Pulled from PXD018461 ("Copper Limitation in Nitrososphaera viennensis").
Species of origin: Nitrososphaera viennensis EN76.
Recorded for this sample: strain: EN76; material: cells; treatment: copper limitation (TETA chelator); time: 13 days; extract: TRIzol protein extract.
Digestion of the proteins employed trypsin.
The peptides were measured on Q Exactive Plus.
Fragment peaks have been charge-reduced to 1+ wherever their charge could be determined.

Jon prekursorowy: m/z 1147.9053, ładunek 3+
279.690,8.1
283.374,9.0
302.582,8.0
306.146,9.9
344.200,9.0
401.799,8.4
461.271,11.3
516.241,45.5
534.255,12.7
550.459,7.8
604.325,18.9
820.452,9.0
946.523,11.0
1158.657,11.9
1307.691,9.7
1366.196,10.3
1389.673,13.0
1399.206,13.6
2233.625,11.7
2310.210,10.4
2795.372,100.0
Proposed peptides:
- FSAIDIPSPNSGPVALSVDRNGNLWM[Oxidation]PESAVGK - 60%
Neutral mass: 3440.694 Da
What each peak is: {"306.15": "b3", "461.27": "y5", "516.24": "b5-H2O", "534.26": "b5", "1389.67": "y27-NH3^2", "2795.37": "y27"}